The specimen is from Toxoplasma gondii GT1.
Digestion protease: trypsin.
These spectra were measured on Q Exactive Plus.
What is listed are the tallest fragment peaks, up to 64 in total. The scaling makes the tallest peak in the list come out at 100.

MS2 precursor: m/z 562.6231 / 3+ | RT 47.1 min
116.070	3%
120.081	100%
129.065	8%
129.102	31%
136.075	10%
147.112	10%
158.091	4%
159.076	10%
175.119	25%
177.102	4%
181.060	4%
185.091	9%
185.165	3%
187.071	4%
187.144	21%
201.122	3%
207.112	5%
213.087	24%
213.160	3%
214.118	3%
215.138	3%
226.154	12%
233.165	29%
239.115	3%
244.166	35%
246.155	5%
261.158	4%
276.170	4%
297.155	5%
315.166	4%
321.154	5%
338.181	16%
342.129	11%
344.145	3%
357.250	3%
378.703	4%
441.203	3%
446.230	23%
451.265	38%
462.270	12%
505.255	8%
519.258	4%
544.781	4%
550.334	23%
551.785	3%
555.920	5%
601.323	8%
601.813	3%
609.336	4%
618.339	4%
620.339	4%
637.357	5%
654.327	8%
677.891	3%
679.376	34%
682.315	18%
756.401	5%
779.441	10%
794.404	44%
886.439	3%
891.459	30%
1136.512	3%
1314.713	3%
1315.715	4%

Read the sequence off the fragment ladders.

The precursor has m/z 562.6231 and charge 3+, which gives a neutral mass of 1684.847 Da.

The y-ion series, read from the C-terminus, with a start of 19.018 (water plus a proton):
y1 175.119: +156.101 = R
y2 338.181: +163.062 = Y
y3 451.265: +113.084 = L/I
y4 550.334: +99.069 = V
y5 679.376: +129.042 = E
y6 794.404: +115.028 = D
y7 891.459: +97.055 = P
Remainder from the last y ion to MH+: 794.40 = a gap, left open

b ions: N-terminus first, starting mass one proton (1.007):
b(n) 187.071: +186.064 = a gap consistent with W, or A + D, or E + G
b(n) 519.258: +332.187 = a gap, left open
b(n) 682.315: +163.057 = Y
b(n) 1136.512: +454.197 = a gap, left open

Given the precursor mass, the b ion at 682.315 and the y ion at 891.459 break bonds that are 113.09 apart: L/I

Sequence with mass gaps: (186.064 Da)(332.187 Da)YLPDEVLYR. I and L are not distinguished.

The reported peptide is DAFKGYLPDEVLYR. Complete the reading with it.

DA weighs 186.064, for the gap of 186.064.
FKG weighs 332.185, for the gap of 332.187.
Peptide mass: 1684.846 Da (calculated).

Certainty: 98%
Assigned peaks:
* 175.12 = y(1)
* 338.18 = y(2)
* 451.27 = y(3)
* 550.33 = y(4)
* 679.38 = y(5)
* 794.40 = y(6)
* 891.46 = y(7)
* 446.23 = y(7)(2+)
* 187.07 = b(2)
* 519.26 = b(5)
* 682.32 = b(6)
* 1136.51 = b(10)
* 158.09 = y(1)-NH3
* 321.15 = y(2)-NH3
* 159.08 = a(2)
* 654.33 = a(6)
* 185.09 = internal PD-CO
* 185.17 = internal VL-CO
* 213.09 = internal PD
* 213.16 = internal VL
* 276.17 = internal FK
* 342.13 = internal PDE
* 344.15 = internal DEV
* 462.27 = internal KGYL
* 120.08 = immonium F
* 136.08 = immonium Y